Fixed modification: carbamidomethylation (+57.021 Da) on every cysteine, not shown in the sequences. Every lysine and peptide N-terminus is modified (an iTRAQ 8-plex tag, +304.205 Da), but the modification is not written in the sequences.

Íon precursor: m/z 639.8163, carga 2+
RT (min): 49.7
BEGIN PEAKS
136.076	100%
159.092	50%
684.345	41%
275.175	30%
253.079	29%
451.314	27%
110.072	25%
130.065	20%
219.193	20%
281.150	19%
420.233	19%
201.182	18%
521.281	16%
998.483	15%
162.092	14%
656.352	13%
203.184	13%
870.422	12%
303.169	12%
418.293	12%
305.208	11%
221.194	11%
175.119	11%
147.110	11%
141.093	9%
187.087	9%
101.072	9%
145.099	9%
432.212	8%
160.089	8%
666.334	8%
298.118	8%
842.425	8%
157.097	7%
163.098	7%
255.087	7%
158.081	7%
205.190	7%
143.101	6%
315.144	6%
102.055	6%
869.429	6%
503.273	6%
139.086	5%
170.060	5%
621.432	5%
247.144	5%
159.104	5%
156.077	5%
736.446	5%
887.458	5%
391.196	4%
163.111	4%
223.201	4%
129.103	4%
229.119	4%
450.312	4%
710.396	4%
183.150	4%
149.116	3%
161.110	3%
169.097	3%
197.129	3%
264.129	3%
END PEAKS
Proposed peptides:
- DTYWQYV | probable
Mods: only the fixed ones; Precursor error: -4.3 ppm; Share of listed intensity explained: 43%; Bonds covered: 5 of 6; Cleavage: one end was not made by the enzyme
Interpreted peaks: y2 281.150, b1 420.233, b2 521.281, b3 684.345, b4 870.422, b5 998.483, y3-H2O 391.196, b2-H2O 503.273, b3-H2O 666.334, a3 656.352, a4 842.425, imm Q 101.072, imm Y 136.076, imm W 159.092, intact tag 305.208

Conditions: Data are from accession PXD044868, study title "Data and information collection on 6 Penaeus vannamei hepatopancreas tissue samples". Species: Penaeus vannamei. Sample conditions: material: hepatopancreas; treatment: white spot syndrome virus infection; time: 12 h post infection. The sample was digested using trypsin. The instrument used was Q Exactive HF.